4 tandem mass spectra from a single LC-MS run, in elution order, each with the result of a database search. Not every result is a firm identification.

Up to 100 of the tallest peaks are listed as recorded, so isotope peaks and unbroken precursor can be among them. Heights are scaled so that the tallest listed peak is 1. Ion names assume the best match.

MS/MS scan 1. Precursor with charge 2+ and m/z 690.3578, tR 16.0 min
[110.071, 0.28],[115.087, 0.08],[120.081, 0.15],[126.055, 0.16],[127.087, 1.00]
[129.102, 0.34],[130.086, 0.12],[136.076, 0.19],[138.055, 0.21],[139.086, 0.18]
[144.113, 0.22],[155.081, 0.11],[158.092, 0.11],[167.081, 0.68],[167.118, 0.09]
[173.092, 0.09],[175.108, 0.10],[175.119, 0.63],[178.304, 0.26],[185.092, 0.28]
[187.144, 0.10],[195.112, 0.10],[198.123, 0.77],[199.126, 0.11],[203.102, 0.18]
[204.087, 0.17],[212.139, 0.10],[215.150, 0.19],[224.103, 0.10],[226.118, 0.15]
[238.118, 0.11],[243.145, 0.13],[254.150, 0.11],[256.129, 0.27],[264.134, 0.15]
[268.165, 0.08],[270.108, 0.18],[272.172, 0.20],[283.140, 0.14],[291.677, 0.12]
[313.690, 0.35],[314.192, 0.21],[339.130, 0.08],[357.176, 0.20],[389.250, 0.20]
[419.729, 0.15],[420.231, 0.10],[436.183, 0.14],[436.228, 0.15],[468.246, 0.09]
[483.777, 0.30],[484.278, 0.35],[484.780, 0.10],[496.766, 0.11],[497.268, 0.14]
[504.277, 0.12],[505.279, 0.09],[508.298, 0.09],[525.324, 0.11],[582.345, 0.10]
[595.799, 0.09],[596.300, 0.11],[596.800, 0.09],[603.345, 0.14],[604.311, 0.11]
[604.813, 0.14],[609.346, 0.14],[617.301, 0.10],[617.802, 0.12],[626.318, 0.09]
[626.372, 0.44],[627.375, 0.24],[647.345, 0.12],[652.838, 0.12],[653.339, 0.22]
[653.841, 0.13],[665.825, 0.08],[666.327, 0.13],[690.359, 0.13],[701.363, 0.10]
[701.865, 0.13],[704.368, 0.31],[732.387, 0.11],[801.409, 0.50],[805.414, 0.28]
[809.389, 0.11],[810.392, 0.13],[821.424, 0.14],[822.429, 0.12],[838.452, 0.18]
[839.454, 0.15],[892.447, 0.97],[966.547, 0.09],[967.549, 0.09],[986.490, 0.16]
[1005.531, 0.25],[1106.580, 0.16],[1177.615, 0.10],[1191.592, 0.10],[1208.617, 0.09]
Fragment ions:
175.119: y1 +R
647.345: y7
704.368: y8 +G
805.414: y9 +T
892.447: y10 +S
1005.531: y11 +I
1106.580: y12 +T
1177.615: y13 +A
203.102: b2 +TT
158.092: y1-NH3
185.092: b2-H2O
256.129: b3-H2O
357.176: b4-H2O
175.108: a2
690.359: p^2+
Top hit: TTATISTGGSSVAAR
Assignment confidence: 99%
Runners-up: none in contention
Elemental formula: C55H98N18O23; Organism: Scylla paramamosain; Order not fixed by the main ion series: G9-A14

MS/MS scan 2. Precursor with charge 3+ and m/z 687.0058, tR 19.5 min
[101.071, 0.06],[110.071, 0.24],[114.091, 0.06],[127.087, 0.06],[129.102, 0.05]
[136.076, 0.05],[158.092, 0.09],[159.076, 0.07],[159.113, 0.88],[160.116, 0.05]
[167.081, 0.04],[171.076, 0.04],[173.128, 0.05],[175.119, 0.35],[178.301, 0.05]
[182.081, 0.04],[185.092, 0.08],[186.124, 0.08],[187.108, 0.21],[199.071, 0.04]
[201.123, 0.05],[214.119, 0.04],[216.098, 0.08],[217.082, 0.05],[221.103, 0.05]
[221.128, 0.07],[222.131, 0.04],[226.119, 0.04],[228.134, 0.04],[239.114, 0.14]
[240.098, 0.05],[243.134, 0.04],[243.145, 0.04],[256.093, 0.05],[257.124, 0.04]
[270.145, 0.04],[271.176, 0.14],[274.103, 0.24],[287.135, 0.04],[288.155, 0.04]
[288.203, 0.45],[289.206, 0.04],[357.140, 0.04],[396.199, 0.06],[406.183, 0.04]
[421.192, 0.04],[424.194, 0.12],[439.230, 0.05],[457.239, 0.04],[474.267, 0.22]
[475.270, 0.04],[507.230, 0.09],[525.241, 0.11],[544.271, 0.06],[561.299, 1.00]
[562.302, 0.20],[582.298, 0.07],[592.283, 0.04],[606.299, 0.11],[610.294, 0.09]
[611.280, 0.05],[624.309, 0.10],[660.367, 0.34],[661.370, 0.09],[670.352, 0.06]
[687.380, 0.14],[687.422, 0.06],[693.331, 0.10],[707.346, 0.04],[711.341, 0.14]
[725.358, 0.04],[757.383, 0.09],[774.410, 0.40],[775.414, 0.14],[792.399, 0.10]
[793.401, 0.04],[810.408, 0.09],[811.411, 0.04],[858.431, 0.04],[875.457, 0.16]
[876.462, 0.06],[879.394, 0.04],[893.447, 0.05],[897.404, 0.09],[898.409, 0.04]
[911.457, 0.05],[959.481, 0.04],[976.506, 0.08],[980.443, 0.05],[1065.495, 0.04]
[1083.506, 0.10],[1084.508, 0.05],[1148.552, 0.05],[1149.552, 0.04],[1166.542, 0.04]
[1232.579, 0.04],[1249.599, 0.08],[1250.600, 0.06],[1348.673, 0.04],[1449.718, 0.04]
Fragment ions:
175.119: y1 +R
288.203: y2 +L
474.267: y4 +GE
561.299: y5 +S
660.367: y6 +V
774.410: y7 +N
875.457: y8 +T
976.506: y9 +T
1148.552: y11 +GD
1249.599: y12 +T
1348.673: y13 +V
1449.718: y14 +T
725.358: y14^2+
187.108: b2 +SV
288.155: b3 +T
610.294: b6 +GQH
711.341: b7 +T
810.408: b8 +V
911.457: b9 +T
1083.506: b11 +GD
158.092: y1-NH3
271.176: y2-NH3
457.239: y4-NH3
544.271: y5-NH3
757.383: y7-NH3
858.431: y8-NH3
959.481: y9-NH3
1232.579: y12-NH3
270.145: b3-H2O
592.283: b6-H2O
693.331: b7-H2O
792.399: b8-H2O
893.447: b9-H2O
1065.495: b11-H2O
1166.542: b12-H2O
159.113: a2
582.298: a6
159.076: int(TG)
173.128: int(VT-CO)
186.124: int(NV-CO)
199.071: int(DT-H2O)
201.123: int(VT)
214.119: int(NV)
216.098: int(TN)
217.082: int(DT)
221.103: int(HT-H2O)
239.114: int(HT)
243.134: int(EL)
256.093: int(TGD-H2O)
274.103: int(TGD)
287.135: int(TGQ)
424.194: int(TGQH)
439.230: int(HTVT)
101.071: Imm-Q
110.071: Imm-H
160.116: a2 isotope
289.206: y2 isotope
475.270: y4 isotope
562.302: y5 isotope
661.370: y6 isotope
775.414: y7 isotope
793.401: b8-H2O isotope
811.411: b8 isotope
876.462: y8 isotope
1084.508: b11 isotope
1149.552: y11 isotope
1250.600: y12 isotope
Top hit: SVTGQHTVTGDTTNVSGELR
Assignment confidence: 99%
Runners-up: none in contention
Elemental formula: C83H139N27O34; Order not fixed by the main ion series: S1-V2, G4-H6, G10-D11, G17-E18

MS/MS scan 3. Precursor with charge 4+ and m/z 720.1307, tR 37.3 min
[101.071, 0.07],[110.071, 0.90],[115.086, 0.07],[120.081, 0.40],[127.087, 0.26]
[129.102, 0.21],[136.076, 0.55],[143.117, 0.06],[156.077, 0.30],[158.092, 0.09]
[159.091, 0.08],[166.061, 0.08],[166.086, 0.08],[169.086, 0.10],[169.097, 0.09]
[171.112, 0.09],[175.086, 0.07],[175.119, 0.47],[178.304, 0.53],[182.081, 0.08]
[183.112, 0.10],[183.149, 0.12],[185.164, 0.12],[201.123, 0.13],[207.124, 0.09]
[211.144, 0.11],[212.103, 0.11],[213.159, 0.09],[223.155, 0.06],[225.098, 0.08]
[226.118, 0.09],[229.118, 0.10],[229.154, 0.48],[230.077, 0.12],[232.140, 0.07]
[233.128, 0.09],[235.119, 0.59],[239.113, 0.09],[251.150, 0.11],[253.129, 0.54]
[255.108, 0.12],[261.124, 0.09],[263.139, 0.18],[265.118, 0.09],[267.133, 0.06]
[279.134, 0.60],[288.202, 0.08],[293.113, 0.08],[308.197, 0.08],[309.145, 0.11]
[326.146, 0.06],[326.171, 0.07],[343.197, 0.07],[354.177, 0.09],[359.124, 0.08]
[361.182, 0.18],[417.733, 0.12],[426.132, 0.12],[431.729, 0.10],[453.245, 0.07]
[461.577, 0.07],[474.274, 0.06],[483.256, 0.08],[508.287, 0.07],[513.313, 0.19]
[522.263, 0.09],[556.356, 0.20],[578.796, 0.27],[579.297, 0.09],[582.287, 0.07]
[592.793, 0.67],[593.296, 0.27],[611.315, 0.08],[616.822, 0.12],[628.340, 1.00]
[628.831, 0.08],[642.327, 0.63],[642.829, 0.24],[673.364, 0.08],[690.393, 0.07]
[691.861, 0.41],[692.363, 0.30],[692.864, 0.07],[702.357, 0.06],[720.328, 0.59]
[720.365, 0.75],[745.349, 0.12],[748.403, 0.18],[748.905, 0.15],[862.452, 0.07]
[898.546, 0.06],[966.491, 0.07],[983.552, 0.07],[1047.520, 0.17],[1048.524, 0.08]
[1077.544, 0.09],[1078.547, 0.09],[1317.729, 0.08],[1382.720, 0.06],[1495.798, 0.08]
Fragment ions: nothing assigned
Top hit: no reliable match

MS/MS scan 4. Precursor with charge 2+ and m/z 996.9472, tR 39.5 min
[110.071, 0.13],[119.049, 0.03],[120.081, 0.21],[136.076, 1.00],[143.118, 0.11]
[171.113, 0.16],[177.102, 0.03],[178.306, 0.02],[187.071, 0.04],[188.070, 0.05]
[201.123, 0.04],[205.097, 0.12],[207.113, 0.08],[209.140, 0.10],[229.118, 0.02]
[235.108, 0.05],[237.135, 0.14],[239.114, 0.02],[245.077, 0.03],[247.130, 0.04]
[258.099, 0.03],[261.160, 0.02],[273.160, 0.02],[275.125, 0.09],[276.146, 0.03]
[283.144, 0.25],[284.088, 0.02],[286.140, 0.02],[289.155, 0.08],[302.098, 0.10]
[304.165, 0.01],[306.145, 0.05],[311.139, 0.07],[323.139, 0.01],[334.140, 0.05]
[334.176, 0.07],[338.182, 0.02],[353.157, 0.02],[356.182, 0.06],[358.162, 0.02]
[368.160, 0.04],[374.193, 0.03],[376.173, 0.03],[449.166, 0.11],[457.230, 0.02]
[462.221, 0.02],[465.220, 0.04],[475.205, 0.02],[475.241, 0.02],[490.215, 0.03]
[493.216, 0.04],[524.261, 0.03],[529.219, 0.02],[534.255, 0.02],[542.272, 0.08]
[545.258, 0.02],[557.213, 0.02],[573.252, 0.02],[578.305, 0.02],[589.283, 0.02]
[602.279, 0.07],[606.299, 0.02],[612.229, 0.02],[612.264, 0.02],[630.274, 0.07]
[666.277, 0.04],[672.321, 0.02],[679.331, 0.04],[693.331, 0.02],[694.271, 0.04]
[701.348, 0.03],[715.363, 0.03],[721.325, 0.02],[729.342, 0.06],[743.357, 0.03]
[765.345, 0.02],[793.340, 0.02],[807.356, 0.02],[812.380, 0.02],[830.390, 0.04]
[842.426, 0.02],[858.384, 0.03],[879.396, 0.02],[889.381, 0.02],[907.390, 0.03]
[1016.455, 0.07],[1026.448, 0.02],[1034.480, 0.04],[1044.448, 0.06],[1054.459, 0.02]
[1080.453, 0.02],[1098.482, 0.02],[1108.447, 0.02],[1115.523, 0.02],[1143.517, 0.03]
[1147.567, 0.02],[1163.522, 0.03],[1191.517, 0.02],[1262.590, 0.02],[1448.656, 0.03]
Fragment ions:
205.097: y1 +W
306.145: y2 +T
542.272: y4 +HV
679.331: y5 +H
1098.482: y9
171.113: b2 +VA
334.176: b3 +Y
524.261: y4-H2O
1034.480: y9-CH4SO
1147.567: y10-CH4SO
1262.590: y11-CH4SO
1448.656: y13-CH4SO
143.118: a2
284.088: int(GED-H2O)
286.140: int(DIG)
302.098: int(GED)
334.140: int(FGE)
338.182: int(HVT)
353.157: int(NTH)
358.162: int(EDI)
368.160: int(YFG)
374.193: int(HHV)
376.173: int(THH)
449.166: int(FGED)
475.241: int(THHV)
490.215: int(NTHH)
110.071: Imm-H
120.081: Imm-F
136.076: Imm-Y
Top hit: VAYFGEDIGM[+15.9949]NTHHVTW
Assignment confidence: 75%
Runners-up: something else - 25%

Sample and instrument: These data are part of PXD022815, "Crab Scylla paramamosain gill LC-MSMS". Biological source: Scylla paramamosain. Protein cleavage by trypsin. Instrument and fragmentation method: Orbitrap Fusion Lumos, HCD.